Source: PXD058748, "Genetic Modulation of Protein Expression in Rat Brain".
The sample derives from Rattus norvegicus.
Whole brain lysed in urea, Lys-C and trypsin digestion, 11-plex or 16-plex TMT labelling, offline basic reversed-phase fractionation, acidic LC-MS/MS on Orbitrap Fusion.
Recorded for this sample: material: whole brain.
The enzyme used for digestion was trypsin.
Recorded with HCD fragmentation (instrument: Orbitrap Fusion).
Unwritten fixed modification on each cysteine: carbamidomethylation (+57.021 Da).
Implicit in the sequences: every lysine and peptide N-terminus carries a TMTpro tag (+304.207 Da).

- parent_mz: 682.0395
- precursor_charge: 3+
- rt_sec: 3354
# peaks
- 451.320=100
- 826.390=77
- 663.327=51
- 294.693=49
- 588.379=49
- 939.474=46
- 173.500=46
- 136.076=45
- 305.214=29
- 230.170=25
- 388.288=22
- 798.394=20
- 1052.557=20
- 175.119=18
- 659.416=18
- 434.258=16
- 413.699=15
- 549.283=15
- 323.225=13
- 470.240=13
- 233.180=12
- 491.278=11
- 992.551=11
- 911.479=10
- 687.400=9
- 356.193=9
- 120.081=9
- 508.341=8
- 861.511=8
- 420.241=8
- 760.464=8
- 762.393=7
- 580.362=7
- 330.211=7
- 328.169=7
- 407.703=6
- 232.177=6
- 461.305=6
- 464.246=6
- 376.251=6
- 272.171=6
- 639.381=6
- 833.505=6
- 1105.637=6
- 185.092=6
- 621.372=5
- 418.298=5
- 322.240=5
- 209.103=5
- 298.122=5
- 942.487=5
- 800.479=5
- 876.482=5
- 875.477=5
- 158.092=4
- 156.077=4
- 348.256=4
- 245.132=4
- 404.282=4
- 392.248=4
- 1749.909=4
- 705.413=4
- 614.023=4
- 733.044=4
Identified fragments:
| m/z | ion |
|---|---|
| 451.320 | y1 +K |
| 588.379 | y2 +H |
| 294.693 | y2^2+ |
| 659.416 | y3 +A |
| 330.211 | y3^2+ |
| 760.464 | y4 +T |
| 861.511 | y5 +T |
| 992.551 | y6 +M |
| 1105.637 | y7 +I |
| 434.258 | b1 +E |
| 549.283 | b2 +D |
| 663.327 | b3 +N |
| 826.390 | b4 +Y |
| 939.474 | b5 +I |
| 1052.557 | b6 +I |
| 798.394 | a4 |
| 911.479 | a5 |
| 209.103 | int. AH |
| 245.132 | int. IM |
| 136.076 | imm(Y) |
| 305.214 | tag ion |
Possible sequences:
1. EDNYIIMTTAHK | firm
Elemental formula: C78[13C]14H148N18[15N]4O27S; Monoisotopic mass: 2043.0956 Da; Share of listed intensity explained: 61%; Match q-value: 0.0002; Protein's organism: Rattus norvegicus